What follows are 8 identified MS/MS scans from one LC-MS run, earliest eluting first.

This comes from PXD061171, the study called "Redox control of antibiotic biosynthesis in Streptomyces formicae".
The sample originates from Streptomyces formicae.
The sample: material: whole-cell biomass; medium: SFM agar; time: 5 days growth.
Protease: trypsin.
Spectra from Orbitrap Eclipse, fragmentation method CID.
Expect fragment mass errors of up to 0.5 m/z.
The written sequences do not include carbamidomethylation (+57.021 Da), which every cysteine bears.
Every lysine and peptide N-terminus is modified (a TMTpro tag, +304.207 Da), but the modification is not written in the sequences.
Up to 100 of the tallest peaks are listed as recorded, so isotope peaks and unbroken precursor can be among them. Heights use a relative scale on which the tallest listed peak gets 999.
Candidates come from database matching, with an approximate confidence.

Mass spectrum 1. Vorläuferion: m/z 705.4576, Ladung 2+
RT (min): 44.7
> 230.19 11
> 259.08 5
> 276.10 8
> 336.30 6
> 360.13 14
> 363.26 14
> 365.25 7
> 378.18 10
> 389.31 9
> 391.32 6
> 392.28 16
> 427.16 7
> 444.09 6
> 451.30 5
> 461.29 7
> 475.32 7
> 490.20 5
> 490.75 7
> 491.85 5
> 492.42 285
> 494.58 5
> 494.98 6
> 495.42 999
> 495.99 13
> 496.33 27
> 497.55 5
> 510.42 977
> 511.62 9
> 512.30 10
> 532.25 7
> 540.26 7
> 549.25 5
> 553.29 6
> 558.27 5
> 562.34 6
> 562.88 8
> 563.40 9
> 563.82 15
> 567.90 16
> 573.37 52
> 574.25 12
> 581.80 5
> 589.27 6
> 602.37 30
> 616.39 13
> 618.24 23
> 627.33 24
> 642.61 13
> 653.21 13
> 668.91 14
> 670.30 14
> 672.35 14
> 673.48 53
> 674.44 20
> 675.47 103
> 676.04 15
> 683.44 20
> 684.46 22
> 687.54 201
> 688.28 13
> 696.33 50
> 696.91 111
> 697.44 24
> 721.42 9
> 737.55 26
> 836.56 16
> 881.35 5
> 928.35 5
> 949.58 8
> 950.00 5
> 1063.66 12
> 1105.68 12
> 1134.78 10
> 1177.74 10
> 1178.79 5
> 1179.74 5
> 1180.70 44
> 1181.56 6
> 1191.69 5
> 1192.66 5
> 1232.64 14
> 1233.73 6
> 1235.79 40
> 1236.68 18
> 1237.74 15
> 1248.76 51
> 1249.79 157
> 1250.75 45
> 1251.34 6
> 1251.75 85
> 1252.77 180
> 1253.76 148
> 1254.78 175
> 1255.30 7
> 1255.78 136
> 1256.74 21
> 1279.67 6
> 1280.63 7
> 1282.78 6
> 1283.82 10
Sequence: KVLNATR, probability 90%
Chemical formula: C50[13C]14H114N14[15N]4O16
Cleavages seen: 2 of 6
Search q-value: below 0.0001
Fragment matches: y6 (673.48) | y6 13C (674.44) | precursor-H2O++ (696.33) | b1 (737.55) | b6 (1235.79) | b6 13C (1236.68)

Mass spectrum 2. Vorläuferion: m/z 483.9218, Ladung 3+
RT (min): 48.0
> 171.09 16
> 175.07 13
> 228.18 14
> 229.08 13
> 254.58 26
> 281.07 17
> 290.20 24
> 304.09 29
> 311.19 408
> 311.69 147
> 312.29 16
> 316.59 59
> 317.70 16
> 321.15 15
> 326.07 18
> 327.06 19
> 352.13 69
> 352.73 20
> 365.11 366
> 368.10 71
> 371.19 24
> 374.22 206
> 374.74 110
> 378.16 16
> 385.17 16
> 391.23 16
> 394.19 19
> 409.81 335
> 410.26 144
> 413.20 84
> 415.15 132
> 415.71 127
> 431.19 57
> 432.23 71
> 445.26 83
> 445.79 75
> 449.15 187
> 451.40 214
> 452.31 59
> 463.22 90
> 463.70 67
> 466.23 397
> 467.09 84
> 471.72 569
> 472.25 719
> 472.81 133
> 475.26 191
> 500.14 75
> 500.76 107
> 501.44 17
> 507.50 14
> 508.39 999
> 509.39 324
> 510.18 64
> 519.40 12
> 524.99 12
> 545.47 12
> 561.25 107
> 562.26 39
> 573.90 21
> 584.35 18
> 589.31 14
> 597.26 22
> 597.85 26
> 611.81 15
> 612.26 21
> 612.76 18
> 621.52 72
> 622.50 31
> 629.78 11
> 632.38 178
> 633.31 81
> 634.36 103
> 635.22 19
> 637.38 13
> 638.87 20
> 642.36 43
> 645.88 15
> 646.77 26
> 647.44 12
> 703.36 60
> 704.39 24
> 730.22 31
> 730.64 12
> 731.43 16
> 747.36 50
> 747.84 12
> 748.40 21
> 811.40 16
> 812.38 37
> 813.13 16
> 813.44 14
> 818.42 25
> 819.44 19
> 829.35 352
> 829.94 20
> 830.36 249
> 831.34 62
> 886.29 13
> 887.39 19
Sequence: AEELAAEQER, probability 90%
Chemical formula: C54[13C]7H101N15[15N]2O23
Cleavages seen: 6 of 9
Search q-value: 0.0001
Fragment matches: y2 (304.09) | y5++ (316.59) | y6++ (352.13) | b4++ (374.22) | b5++ (409.81) | y3-NH3 (415.15) | y3 (432.23) | b6++ (445.26) | b7-H2O++ (500.76) | y4 (561.25) | y4 13C (562.26) | b8++ (573.90) | y5 (632.38) | y5 13C (633.31) | b3 (634.36) | b3 13C (635.22) | y6 (703.36) | y6 13C (704.39) | b4 (747.36) | b5 (818.42)

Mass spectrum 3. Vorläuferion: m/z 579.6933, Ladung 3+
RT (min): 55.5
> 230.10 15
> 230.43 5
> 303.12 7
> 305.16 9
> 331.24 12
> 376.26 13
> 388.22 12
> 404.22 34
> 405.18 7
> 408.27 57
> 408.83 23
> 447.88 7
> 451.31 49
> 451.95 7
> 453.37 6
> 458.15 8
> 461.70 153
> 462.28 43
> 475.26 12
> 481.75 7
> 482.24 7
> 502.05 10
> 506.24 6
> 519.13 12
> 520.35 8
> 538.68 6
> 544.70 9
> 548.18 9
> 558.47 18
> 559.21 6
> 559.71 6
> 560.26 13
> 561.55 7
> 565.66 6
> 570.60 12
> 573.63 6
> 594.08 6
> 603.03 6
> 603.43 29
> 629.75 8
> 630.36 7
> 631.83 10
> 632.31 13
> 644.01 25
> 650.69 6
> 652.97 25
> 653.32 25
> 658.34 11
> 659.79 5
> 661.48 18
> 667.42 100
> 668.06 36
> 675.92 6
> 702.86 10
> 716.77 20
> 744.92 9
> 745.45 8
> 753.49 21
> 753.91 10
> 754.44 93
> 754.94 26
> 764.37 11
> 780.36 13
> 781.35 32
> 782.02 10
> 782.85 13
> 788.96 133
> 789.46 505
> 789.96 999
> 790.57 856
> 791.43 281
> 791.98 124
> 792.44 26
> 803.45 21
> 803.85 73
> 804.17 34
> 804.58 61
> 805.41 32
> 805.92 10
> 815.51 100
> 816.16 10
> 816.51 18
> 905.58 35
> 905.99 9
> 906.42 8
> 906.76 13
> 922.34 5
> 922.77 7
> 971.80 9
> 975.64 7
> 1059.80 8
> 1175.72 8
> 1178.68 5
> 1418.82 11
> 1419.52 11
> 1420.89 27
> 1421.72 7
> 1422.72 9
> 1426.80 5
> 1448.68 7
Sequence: VAQYRPGPLK, probability 90%
Chemical formula: C68[13C]14H135N17[15N]4O19
Cleavages seen: 4 of 9
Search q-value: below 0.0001
Fragment matches: b1 (404.22) | b1 13C (405.18) | y5++ (408.27) | y1 (451.31) | b5++ (461.70) | b3 (603.43) | b9++ (644.01) | y9++ (667.42) | y5 (815.51) | b5-NH3 (905.58)

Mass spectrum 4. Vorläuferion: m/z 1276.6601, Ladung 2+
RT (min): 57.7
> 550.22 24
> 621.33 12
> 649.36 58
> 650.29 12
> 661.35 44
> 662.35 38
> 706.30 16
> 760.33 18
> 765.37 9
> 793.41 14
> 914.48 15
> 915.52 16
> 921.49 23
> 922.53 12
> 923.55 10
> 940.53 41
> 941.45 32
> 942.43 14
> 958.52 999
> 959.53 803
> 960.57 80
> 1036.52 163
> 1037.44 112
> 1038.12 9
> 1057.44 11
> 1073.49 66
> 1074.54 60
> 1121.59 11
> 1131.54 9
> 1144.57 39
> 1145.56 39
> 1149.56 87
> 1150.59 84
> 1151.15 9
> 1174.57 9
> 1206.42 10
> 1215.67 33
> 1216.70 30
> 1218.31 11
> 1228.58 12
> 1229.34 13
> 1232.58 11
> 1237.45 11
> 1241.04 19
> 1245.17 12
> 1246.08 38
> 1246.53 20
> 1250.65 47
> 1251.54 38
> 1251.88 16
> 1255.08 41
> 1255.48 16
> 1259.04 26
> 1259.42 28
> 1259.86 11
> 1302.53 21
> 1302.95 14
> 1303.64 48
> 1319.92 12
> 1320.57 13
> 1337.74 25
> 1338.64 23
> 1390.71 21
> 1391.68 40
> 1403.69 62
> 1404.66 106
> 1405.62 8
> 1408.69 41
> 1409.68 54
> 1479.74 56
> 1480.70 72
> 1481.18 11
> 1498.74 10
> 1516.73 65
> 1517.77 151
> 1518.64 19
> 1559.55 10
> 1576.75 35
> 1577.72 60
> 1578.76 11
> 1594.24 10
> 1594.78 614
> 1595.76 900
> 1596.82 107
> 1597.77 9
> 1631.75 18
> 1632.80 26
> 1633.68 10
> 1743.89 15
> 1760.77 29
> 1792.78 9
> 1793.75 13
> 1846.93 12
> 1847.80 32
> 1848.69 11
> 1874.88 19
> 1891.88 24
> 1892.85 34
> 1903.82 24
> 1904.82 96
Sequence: SGTVGSQDITSAADPTVGQTVTR, probability 99%
Chemical formula: C99[13C]7H179N29[15N]2O41
Cleavages seen: 11 of 22
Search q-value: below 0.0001
Fragment matches: b3 (550.22) | b4 (649.36) | b4 13C (650.29) | y6 (661.35) | b7 (921.49) | b7 13C (922.53) | y9-H2O (940.53) | y9 (958.52) | b8 (1036.52) | b8 13C (1037.44) | y10 (1073.49) | y11 (1144.57) | b9 (1149.56) | y12 (1215.67) | y12 13C (1216.70) | b10 (1250.65) | b10 13C (1251.54) | y13 (1302.53) | b11 (1337.74) | b11 13C (1338.64) | b12-H2O (1390.71) | b12-NH3 (1391.68) | y14 (1403.69) | b12 (1408.69) | b13 (1479.74) | y15 (1516.73) | b14-H2O (1576.75) | b14-NH3 (1577.72) | b14-NH3 13C (1578.76) | b14 (1594.78) | b17 (1891.88) | b17 13C (1892.85) | y19 (1903.82)

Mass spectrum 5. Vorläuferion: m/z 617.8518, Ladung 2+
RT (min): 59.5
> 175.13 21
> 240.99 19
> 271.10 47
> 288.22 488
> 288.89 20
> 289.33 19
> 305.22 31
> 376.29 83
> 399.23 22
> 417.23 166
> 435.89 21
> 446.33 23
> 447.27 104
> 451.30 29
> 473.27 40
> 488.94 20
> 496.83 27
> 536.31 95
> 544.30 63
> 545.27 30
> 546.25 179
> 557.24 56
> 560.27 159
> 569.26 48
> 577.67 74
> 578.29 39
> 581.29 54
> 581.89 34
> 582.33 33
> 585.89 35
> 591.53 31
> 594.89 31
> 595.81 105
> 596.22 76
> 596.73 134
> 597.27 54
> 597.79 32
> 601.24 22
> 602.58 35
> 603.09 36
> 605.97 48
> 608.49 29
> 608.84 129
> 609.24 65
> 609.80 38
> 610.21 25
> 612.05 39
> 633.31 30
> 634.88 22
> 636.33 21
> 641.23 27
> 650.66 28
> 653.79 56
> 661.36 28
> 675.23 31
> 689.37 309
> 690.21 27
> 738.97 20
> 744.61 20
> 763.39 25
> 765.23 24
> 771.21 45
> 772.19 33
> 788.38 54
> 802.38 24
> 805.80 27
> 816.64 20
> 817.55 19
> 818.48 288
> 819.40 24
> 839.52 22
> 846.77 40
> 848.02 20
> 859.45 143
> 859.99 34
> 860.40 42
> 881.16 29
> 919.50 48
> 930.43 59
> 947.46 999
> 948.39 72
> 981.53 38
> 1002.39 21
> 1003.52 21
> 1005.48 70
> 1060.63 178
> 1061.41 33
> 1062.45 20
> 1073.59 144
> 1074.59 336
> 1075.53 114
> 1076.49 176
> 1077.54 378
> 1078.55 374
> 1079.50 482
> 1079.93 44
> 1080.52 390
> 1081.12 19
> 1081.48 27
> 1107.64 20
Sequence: AALEEELR, probability 99%
Chemical formula: C47[13C]7H92N12[15N]2O18
Cleavages seen: 7 of 7
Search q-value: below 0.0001
Fragment matches: y1 (175.13) | y2 (288.22) | b1 (376.29) | y3-H2O (399.23) | y3 (417.23) | b2 (447.27) | y4 (546.25) | b3 (560.27) | precursor-H2O++ (608.84) | a4 (661.36) | y5 (675.23) | b4 (689.37) | b4 13C (690.21) | y6 (788.38) | b5 (818.48) | b5 13C (819.40) | y7 (859.45) | a6 (919.50) | b6 (947.46) | b6 13C (948.39) | b7 (1060.63)

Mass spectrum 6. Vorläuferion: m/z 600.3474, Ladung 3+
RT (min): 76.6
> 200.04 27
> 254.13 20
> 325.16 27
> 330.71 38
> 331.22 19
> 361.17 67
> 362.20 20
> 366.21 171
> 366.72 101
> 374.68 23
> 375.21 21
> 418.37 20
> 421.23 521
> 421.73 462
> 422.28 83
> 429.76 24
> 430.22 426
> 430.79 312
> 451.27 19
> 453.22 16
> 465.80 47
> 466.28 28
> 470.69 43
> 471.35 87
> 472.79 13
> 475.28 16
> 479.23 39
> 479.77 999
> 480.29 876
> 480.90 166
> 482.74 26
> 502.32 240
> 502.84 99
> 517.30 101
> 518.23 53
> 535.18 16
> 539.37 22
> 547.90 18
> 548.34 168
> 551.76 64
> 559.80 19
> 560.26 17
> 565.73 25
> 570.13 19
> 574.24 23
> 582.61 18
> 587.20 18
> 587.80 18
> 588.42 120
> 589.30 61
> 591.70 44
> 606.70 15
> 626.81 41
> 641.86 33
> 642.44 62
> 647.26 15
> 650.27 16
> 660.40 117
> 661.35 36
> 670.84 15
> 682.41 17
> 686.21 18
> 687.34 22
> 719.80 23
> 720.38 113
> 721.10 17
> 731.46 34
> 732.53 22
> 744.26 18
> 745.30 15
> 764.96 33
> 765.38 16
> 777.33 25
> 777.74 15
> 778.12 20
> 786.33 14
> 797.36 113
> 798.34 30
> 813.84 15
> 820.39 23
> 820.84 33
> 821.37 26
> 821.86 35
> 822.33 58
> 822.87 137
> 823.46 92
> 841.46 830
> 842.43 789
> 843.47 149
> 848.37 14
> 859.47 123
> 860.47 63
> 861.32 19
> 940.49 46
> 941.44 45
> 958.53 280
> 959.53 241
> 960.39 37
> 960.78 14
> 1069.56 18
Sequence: LGGQAQVPGVAGVWR, probability 99%
Chemical formula: C75[13C]7H132N22[15N]2O21
Cleavages seen: 8 of 14
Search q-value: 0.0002
Fragment matches: y2 (361.17) | y2 13C (362.20) | b5++ (366.21) | y8++ (421.23) | b6++ (430.22) | b7++ (479.77) | y4 (517.30) | y5 (588.42) | y5 13C (589.30) | b11++ (641.86) | b4 (660.40) | y6 (687.34) | b13++ (720.38) | b5 (731.46) | y8 (841.46) | b6 (859.47) | b6 13C (860.47) | y9 (940.49) | b7 (958.53)

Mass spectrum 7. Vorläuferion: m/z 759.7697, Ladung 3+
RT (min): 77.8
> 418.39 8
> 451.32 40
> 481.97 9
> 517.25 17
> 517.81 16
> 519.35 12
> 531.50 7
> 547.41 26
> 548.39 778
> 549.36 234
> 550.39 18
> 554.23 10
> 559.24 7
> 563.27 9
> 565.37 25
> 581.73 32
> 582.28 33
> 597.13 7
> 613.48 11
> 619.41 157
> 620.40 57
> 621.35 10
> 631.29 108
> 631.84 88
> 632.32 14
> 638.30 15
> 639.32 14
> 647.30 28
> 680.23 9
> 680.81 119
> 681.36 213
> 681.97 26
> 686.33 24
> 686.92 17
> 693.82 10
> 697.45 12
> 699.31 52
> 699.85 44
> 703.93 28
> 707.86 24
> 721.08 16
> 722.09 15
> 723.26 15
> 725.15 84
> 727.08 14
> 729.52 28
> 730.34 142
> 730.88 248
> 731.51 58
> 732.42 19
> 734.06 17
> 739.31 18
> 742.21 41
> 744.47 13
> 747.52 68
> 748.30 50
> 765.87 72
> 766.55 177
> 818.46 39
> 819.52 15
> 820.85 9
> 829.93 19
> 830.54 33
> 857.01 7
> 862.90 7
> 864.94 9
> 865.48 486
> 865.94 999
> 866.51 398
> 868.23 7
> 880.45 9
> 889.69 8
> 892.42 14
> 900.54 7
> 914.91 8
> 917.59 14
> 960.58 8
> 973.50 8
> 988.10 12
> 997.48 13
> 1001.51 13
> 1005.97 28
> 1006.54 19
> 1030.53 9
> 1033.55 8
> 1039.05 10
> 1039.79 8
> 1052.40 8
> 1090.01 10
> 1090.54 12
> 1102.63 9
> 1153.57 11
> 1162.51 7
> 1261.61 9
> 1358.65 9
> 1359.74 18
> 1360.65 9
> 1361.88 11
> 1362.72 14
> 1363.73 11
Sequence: AAESVEAAEVVVAQAPK, probability 90%
Chemical formula: C88[13C]14H171N21[15N]4O32
Cleavages seen: 8 of 16
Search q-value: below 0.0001
Fragment matches: y1 (451.32) | y2 (548.39) | y2 13C (549.36) | b9++ (582.28) | y3 (619.41) | y3 13C (620.40) | b10++ (631.29) | b11++ (681.36) | y4-H2O (729.52) | b12++ (730.88) | y4 (747.52) | b13++ (765.87) | y5 (818.46) | y5 13C (819.52) | b15++ (865.94)

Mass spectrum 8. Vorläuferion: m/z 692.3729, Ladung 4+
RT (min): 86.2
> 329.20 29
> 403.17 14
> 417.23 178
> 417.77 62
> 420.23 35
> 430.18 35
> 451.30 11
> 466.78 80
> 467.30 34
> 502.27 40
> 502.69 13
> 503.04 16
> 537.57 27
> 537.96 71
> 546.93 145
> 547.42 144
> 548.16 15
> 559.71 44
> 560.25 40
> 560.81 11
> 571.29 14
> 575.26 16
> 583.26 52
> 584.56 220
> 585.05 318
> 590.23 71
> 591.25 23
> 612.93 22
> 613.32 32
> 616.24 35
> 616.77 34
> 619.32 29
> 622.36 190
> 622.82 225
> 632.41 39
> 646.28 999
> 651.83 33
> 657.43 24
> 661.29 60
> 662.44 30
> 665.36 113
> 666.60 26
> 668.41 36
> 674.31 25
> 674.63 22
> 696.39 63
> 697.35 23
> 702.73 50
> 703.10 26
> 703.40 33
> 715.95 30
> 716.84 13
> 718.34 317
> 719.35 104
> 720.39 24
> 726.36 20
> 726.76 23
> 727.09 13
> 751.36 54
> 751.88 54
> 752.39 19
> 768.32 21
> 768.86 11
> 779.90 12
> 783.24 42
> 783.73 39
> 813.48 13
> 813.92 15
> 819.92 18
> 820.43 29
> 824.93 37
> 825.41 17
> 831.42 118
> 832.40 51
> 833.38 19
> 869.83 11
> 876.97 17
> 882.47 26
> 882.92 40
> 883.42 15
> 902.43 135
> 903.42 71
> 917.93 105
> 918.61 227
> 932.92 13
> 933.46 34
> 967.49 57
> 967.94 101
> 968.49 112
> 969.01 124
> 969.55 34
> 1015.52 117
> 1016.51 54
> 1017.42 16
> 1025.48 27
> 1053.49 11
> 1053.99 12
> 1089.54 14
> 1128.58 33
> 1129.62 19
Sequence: DYIHVADLAQAHLLALGACTPGR, probability 99%
Chemical formula: C116[13C]7H197N33[15N]2O35S
Cleavages seen: 17 of 22
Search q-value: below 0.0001
Fragment matches: y3 (329.20) | b4++ (417.23) | b1 (420.23) | y4 (430.18) | b12+++ (546.93) | b2 (583.26) | b13+++ (585.05) | y5 (590.23) | y5 13C (591.25) | b14+++ (622.36) | b15+++ (646.28) | y6 (661.29) | y6 13C (662.44) | a3 (668.41) | b3 (696.39) | b3 13C (697.35) | y7 (718.34) | y7 13C (719.35) | b11++ (751.36) | y16++ (824.93) | y8 (831.42) | y8 13C (832.40) | y17++ (882.47) | y9 (902.43) | y9 13C (903.42) | y18++ (917.93) | y19++ (967.94) | b15++ (969.01) | y10 (1015.52) | y10 13C (1016.51) | y11 (1128.58) | y11 13C (1129.62)